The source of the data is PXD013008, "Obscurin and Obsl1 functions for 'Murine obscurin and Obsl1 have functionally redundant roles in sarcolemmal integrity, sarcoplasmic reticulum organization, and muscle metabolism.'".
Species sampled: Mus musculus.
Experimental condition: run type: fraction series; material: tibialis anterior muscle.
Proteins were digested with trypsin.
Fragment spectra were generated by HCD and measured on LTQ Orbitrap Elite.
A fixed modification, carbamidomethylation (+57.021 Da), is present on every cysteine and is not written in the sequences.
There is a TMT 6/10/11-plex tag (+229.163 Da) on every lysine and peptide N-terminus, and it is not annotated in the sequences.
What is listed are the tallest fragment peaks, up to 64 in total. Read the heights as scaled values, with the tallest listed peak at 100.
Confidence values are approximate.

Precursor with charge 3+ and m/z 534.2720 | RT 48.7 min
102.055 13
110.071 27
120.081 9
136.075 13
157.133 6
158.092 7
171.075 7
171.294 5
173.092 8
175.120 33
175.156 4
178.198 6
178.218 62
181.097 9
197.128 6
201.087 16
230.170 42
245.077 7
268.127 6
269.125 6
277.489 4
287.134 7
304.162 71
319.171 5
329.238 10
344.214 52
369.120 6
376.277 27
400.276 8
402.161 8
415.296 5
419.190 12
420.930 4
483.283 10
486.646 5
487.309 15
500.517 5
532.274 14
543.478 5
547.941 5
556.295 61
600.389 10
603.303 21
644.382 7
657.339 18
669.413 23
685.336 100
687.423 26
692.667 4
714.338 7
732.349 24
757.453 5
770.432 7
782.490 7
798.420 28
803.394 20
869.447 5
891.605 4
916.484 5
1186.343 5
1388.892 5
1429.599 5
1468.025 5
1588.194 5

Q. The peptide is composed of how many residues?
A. Residue count: 12.

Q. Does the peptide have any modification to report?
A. No modifications to list.

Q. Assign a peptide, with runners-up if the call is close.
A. NPDELAEALDER, 99%

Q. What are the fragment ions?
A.
imm(E) 102.055
y1-17 158.092
int AE-28 173.092
y1 175.120
int AE 201.087
cleaved tag 230.170
int DE 245.077
y2-17 287.134
y2 304.162
b1 344.214
y3-17 402.161
y3 419.190
y4 532.274
b3 556.295
y5 603.303
a4 657.339
b4 685.336
y6-18 714.338
y6 732.349
b5 798.420
y7 803.394
b6 869.447
y8 916.484

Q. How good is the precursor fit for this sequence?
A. The theoretical m/z is 534.2720, which gives an error of -0.1 ppm.

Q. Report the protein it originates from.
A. PDZ domain-containing protein GIPC1 (Gipc1, Q9Z0G0), residues 296 to 307.

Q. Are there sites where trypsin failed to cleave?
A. Missed sites: 0.